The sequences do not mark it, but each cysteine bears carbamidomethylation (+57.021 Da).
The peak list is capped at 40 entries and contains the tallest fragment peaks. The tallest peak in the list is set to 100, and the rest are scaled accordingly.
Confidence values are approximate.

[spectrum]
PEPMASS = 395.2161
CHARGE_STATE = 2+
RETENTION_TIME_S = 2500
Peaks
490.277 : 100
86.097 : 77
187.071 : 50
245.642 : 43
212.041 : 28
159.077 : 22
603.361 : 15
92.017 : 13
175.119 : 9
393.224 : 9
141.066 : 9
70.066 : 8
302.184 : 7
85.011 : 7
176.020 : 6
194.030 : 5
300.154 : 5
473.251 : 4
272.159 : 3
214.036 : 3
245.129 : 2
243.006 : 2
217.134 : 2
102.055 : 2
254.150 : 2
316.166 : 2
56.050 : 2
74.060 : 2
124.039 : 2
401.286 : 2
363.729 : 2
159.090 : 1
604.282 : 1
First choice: GELPFAR - 90%
Matched intensity: 81%
Backbone bonds with an ion: 4 of 6
Organism: Synechocystis sp.
Peptide ends: one end was not made by the enzyme
Stretches of unproven order: G1-E2, F5-A6
Peak labels:
- Imm-P, 70.066
- Imm-L/I, 86.097
- Imm-E, 102.055
- a(2), 159.077
- y(1), 175.119
- b(2), 187.071
- internal PF-CO, 217.134
- internal PF, 245.129
- y(4)++, 245.642
- a(3), 272.159
- b(3), 300.154
- y(5)++, 302.184
- internal PFA, 316.166
- y(3), 393.224
- y(4)-NH3, 473.251
- y(4), 490.277
- y(5), 603.361

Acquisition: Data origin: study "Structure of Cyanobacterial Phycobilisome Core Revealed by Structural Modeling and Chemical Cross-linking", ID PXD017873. The sample analysed here came from Synechocystis sp. PCC 6803 substr. GT-S. Recorded for this sample: treatment: BS3 chemical cross-linking. Cleaved with trypsin. The spectra were recorded on Q Exactive HF.